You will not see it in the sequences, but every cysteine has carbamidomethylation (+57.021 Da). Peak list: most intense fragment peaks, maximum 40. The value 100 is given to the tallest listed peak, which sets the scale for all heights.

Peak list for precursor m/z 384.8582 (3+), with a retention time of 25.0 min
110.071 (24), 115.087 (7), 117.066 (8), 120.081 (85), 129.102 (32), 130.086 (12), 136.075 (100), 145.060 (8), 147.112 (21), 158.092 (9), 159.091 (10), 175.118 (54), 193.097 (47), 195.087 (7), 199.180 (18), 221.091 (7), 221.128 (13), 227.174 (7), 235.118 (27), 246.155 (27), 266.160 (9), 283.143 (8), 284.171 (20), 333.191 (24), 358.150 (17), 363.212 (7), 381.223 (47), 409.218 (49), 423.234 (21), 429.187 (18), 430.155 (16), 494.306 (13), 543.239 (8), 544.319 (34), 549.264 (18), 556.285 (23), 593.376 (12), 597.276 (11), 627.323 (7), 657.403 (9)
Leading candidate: YGHAPAFYAR
Posterior probability: 99%
Alternative assignments: n/a
Mods: none
Calculated mass: 1151.5512 Da
Cleavages seen: 8 of 9
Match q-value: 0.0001
From protein: N-acetylgalactosamine kinase-like (LOC116295842, A0A6P8HWA6)
Position in protein: 50-59
Order not shown by the fragments: Y1-G2
Peak assignments:
136.075  immonium Y
120.081  immonium F
175.118  y1
409.218  y3
193.097  a2
246.155  y2
110.071  immonium H
556.285  y4
429.187  b4
358.150  b3
597.276  b6
158.092  y1-NH3
195.087  int(GH)
627.323  y5
221.091  b2

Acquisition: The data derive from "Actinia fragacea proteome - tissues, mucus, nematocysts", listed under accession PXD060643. Species of origin: Actinia fragacea. Recorded for this sample: material: nematocysts; extract: SDT buffer protein extract, trypsin digest. Peptides were generated by digestion with trypsin. The peptides were measured on Q Exactive HF.